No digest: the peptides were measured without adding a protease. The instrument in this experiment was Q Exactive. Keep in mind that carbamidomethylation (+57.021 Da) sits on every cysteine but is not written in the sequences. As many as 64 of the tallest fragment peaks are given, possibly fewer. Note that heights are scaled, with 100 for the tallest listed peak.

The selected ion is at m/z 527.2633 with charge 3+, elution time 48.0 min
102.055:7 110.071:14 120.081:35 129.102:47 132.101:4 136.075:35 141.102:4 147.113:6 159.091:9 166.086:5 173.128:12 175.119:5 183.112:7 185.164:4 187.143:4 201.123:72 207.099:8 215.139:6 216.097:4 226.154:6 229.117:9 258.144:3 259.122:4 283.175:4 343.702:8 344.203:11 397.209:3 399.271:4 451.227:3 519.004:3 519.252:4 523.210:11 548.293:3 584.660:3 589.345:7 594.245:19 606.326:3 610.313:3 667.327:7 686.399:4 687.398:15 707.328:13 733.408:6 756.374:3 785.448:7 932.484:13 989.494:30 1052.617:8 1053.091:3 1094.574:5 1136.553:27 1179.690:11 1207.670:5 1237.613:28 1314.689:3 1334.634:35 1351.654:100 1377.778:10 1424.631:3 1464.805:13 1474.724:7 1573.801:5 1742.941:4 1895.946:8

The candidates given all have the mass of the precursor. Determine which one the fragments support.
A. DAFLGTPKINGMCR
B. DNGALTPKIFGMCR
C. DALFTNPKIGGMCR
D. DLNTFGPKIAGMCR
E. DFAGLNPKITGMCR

DLNTFGPKIAGMCR, choice D. For the b and y ions, the match counts are 2 for A, 2 for B, 2 for C, 10 for D and 2 for E.

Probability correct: 99%
Fragment assignments:
120.081 imm. F
175.119 y1
201.123 a2
216.097 int NT
226.154 int PK
229.117 b2
283.175 int GPK
523.210 y4
594.245 y5
667.327 y12-18^2
707.328 y6
932.484 y8
989.494 y9
1136.553 y10
1237.613 y11
1334.634 y12-17
1351.654 y12